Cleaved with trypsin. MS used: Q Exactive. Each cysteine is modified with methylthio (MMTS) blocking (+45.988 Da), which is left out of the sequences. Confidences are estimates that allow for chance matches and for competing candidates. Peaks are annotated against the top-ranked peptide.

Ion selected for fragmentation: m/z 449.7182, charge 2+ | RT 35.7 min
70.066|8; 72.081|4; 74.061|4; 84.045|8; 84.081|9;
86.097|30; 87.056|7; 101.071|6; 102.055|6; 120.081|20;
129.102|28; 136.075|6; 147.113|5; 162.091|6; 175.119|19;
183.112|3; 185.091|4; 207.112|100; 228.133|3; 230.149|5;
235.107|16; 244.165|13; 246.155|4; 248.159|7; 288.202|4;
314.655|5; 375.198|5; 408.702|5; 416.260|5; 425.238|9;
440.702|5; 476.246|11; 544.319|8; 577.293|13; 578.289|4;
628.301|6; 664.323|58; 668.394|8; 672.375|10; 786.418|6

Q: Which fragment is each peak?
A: 175.119: y1 +R, 375.198: y3 +AE, 476.246: y4 +T, 577.293: y5 +T, 664.323: y6 +S, 235.107: b2 +SF, 207.112: a2, 74.061: imm T, 84.045: imm E-H2O, 102.055: imm E, 120.081: imm F

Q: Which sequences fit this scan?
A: {"SFSTTAER": "almost certain, 99%"}

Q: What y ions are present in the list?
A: y1, y3, y4, y5 and y6.

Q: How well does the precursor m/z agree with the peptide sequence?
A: Theoretical m/z 449.7169; mass error +2.9 ppm.

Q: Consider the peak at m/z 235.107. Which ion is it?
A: The annotation at m/z 235.107 is b2, which stands for the first 2 residues (SF), charge 1+.

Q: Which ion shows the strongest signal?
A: Ion a2 is the peak at m/z 207.112: the first 2 residues (SF), charge 1+, minus CO.